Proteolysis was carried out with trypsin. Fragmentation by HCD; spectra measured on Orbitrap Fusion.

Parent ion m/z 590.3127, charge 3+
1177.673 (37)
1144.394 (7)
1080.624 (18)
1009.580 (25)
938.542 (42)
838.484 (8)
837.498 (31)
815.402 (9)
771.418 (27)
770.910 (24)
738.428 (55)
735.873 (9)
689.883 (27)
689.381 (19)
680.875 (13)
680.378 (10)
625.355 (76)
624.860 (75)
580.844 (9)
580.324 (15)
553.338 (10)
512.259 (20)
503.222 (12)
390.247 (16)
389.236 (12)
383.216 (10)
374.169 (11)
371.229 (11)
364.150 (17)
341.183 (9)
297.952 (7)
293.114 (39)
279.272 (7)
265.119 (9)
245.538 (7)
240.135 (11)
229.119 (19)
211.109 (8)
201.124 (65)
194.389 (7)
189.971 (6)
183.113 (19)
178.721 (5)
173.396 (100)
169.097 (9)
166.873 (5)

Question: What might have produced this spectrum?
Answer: EVYEAPAATVLLEAHR - 99%

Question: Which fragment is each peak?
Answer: [(169.097, "internal AP"), (201.124, "a2"), (211.109, "b2-H2O"), (229.119, "b2"), (240.135, "internal APA"), (265.119, "internal YE-CO"), (293.114, "internal YE"), (341.183, "internal PAAT"), (364.150, "internal YEA"), (374.169, "b3-H2O"), (383.216, "y3"), (512.259, "y4"), (553.338, "internal PAATVL"), (624.860, "y12 2+"), (680.378, "y13-H2O 2+"), (680.875, "y13-H2O 2+ M+1"), (689.381, "y13 2+"), (689.883, "y13 2+ M+1"), (738.428, "y6"), (770.910, "y14 2+"), (771.418, "y14 2+ M+1"), (837.498, "y7"), (938.542, "y8"), (1009.580, "y9"), (1080.624, "y10"), (1177.673, "y11")]

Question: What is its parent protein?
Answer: Argininosuccinate synthase (argG, A0A0D8FSV4), residues 266 to 281.